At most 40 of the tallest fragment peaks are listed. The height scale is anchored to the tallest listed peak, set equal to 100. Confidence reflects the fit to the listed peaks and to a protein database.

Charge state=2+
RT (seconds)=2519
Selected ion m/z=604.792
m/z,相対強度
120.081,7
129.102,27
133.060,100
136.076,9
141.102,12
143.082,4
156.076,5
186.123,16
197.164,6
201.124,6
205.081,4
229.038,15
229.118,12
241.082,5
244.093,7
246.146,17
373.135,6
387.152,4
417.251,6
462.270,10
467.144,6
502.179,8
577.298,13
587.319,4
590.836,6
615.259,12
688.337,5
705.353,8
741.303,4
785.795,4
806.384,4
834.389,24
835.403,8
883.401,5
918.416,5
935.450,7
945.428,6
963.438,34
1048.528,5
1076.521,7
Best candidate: [+57.0215]-KYIDQEELN, probability 50%; or K[+57.0215]YIDQEELN, probability 35%
The doubt is over which residue is modified.
Neutral mass: 1207.569 Da
Peak identities (best match): y_1 at 133.060; imm. Y at 136.076; b_1 at 186.123; y_2-NH3 at 229.118; internal-DQ at 244.093; y_2 at 246.146; internal-DQE at 373.135; internal-QEE at 387.152; b_3 at 462.270; internal-DQEE at 502.179; b_4 at 577.298; y_5-NH3 at 615.259; b_5 at 705.353; b_6 at 834.389; b_7-H2O at 945.428; b_7 at 963.438; a_8 at 1048.528; b_8 at 1076.521

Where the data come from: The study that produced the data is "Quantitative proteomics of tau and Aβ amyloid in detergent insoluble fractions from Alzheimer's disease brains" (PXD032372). Sample from Homo sapiens. Sample conditions: material: frontal cortex; clinical group: Alzheimer's disease. Protein cleavage by Lys-N. Tandem mass spectra were obtained on Orbitrap Eclipse by means of HCD fragmentation.